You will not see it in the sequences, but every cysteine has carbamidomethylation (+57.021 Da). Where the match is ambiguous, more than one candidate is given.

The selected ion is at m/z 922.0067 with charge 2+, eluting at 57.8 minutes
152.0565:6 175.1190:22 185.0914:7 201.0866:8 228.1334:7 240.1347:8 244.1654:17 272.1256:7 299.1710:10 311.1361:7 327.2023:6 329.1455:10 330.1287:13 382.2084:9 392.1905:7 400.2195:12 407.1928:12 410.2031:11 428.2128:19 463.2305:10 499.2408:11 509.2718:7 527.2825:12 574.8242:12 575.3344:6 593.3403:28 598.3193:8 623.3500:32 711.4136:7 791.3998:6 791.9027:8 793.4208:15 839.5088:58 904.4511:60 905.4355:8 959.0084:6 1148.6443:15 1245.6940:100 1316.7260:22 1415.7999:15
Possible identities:
  EAAGVVAPPPDPQRPLTK (0.90)
PTMs: none
Error: -0.6 ppm
Intensity explained: 60%
Organism: Ruegeria pomeroyi
Precursor neutral mass: 1841.999 Da
Order taken from the database: E1-A2, P9-D11, P12-K18
Fragment annotation: 201.09 (b2+), 228.13 (int(AGV)), 272.13 (b3+), 299.17 (int(AAGV)), 311.14 (b4-H2O+), 327.20 (int(AGVV)), 329.15 (b4+), 400.22 (a5+), 407.19 (int(PPPD)), 410.20 (b5-H2O+), 428.21 (b5+), 509.27 (b6-H2O+), 527.28 (b6+), 574.82 (y10++), 598.32 (b7+), 623.35 (y11++), 839.51 (y7+), 1148.64 (y10+), 1245.69 (y11+), 1316.73 (y12+), 1415.80 (y13+)

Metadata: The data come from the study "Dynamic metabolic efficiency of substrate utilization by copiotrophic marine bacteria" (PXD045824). Species listed for the study: Alteromonas macleodii and Ruegeria pomeroyi DSS-3. Conditions of this sample: strain: DSS-3; material: cells; medium: glucose + acetate. Proteolysis was carried out with trypsin. The peptides were measured on Orbitrap Fusion.